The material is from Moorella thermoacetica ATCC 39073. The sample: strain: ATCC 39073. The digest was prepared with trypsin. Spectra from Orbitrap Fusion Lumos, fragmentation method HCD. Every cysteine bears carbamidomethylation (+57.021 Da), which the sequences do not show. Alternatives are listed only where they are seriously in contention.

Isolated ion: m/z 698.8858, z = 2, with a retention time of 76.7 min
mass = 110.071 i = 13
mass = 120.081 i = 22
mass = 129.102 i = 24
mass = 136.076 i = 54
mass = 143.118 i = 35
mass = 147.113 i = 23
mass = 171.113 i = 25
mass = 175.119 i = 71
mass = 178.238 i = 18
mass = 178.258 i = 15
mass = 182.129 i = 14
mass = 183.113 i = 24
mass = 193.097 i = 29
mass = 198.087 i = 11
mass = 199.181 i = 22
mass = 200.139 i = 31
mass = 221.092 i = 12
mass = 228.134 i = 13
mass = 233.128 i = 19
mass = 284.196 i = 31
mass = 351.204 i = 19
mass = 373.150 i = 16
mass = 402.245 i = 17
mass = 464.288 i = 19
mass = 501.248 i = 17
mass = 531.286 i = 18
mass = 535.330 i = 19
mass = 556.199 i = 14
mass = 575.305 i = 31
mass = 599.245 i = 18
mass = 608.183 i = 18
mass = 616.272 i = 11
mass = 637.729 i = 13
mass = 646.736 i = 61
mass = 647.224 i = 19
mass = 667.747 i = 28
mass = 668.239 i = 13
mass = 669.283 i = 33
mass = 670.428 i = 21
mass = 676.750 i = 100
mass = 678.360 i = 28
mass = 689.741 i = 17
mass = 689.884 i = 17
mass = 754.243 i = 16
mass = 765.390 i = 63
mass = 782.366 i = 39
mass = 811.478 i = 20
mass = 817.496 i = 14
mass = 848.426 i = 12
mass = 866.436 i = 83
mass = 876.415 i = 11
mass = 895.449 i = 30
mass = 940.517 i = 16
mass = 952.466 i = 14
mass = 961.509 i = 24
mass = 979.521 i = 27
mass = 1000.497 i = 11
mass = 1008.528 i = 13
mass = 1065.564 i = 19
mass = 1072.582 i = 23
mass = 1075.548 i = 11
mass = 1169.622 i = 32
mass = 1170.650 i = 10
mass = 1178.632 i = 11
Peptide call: QVTQEYLALGFK (fair, 70%)
Neutral mass: 1395.757 Da
Fragment ions: 147.11 is y1 | 351.20 is y3 | 464.29 is y4 | 535.33 is y5 | 811.48 is y7 | 940.52 is y8 | 1169.62 is y10 | 228.13 is b2 | 129.10 is y1-H2O | 200.14 is a2 | 689.88 is p-H2O²⁺ | 120.08 is F immonium | 136.08 is Y immonium